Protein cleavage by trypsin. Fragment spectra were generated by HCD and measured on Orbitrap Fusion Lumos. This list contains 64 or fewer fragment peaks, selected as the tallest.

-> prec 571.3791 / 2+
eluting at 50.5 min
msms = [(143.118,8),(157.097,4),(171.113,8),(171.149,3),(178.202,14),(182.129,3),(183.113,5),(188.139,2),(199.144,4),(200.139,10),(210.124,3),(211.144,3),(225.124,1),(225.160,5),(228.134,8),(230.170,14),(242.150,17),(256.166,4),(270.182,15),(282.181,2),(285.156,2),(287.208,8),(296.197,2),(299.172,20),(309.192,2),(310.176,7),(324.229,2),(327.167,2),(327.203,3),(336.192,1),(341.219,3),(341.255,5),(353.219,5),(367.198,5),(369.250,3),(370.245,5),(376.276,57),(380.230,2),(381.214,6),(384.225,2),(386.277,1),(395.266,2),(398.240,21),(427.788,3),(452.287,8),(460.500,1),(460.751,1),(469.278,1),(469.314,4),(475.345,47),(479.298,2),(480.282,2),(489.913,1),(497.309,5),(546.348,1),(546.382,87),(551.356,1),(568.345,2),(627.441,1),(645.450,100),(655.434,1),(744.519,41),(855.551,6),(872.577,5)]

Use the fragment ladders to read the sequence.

The precursor, m/z 571.3791 with charge state 2+, has neutral mass 1140.744 Da.

With water plus a proton (19.018) as the starting point, the y ladder from the C-terminus reads:
y1 376.276: +357.258 = K(+229.16)
y2 475.345: +99.069 = V
y3 546.382: +71.037 = A
y4 645.450: +99.068 = V
y5 744.519: +99.069 = V
y6 872.577: +128.058 = Q
Final y -> MH+: 269.17 = a gap that could be L/I + R

With a proton (1.007) as the starting point, the b ladder from the N-terminus reads:
b? 157.097: +156.090 = a gap that could be R, or G + V
b? 270.182: +113.085 = L/I
b? 398.240: +128.058 = Q
b? 497.309: +99.069 = V

Together the steps give <gap 156.090>LQVVAVK[TMT6plex], with each open stretch written as its mass. L = Leu or Ile.

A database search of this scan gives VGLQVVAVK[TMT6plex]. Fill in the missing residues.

VG accounts for the 156.090 gap (calc. 156.090).
The peptide's calculated mass is 1140.743 Da.

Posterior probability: 0.99
Labelled peaks:
internal GL-CO 143.118
b_2 157.097
internal GL 171.113
internal VV-CO 171.149
internal VV 199.144
internal QV-CO 200.139
internal QV 228.134
intact tag 230.170
internal LQ 242.150
b_3 270.182
internal GLQ 299.172
internal QVV 327.203
internal LQV 341.219
internal VVAV 369.250
a_4 370.245
y_1 376.276
b_4-H2O 380.230
b_4-NH3 381.214
b_4 398.240
a_5 469.314
y_2 475.345
b_5-H2O 479.298
b_5-NH3 480.282
b_5 497.309
y_3 546.382
y_4-H2O 627.441
y_4 645.450
y_5 744.519
y_6-NH3 855.551
y_6 872.577